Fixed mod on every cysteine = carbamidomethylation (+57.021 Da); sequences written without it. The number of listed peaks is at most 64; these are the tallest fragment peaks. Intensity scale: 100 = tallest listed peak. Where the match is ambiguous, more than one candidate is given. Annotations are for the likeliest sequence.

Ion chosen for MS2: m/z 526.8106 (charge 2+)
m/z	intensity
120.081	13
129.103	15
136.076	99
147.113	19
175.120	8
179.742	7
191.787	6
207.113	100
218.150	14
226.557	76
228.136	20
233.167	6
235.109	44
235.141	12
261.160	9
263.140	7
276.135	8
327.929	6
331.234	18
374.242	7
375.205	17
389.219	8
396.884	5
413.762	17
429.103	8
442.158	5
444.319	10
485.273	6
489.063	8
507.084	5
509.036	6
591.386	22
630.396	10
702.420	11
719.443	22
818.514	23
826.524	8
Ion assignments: 147.11 -> y1, 218.15 -> y2, 331.23 -> y3, 444.32 -> y4, 591.39 -> y5, 719.44 -> y6, 818.51 -> y7, 235.11 -> b2, 129.10 -> y1-H2O, 702.42 -> y6-NH3, 207.11 -> a2, 228.14 -> internal-VQ, 233.17 -> internal-FI-CO, 261.16 -> internal-FI, 263.14 -> internal-YV, 276.14 -> internal-QF, 374.24 -> internal-FIL, 375.21 -> internal-VQF, 389.22 -> internal-QFI, 120.08 -> immonium F, 136.08 -> immonium Y
Matches:
  AYVQFILAK | firm, 99%
Modifications: none
Precursor error: +0.0 ppm
Share of listed intensity explained: 72%
Backbone bonds with an ion: 7 of 8
Precursor neutral mass: 1051.607 Da
Order not fixed by the main ion series: A1-Y2

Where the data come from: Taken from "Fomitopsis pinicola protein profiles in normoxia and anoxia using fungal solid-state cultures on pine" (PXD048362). Sampled organism(s): Fomitopsis pinicola. Digestion of the proteins employed trypsin. Measured on Orbitrap Exploris 480.